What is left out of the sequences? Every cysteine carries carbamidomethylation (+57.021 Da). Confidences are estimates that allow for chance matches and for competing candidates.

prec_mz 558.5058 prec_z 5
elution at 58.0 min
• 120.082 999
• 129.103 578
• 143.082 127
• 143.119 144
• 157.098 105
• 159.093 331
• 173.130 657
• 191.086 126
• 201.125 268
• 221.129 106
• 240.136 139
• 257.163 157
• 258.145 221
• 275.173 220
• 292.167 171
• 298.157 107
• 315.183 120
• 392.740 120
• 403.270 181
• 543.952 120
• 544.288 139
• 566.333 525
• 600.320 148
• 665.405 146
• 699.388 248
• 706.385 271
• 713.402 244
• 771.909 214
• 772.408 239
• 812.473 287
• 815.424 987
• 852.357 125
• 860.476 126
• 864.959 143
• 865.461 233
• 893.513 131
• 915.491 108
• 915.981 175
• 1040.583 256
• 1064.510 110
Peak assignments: y2 at 275.173, y3 at 403.270, y4 at 566.333, y5 at 665.405, y7 at 893.513, y8 at 1040.583, y11^2 at 706.385, y12^2 at 771.909, y13^2 at 815.424, y13^3 at 543.952, y14^2 at 864.959, y15^2 at 915.491, b2 at 157.098, b6 at 699.388, b7 at 812.473, y2-H2O at 257.163, y2-NH3 at 258.145, a2 at 129.103, int TV-CO at 173.130, int TV at 201.125, int YK at 292.167, int WK at 315.183, immonium F at 120.082, immonium W at 159.093, y13^3 isotope at 544.288, y12^2 isotope at 772.408, y14^2 isotope at 865.461
ID: VGLWKDIFTVSMNEKFDLVYKQK [confident, 99%]
Precursor mass error: +9.2 ppm; Protein: Sulfotransferase 4A1 (SULT4A1, Q9BR01); Location: 250-272

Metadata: The sample originates from Homo sapiens. Proteins were digested with trypsin. The peptide ions were fragmented by HCD.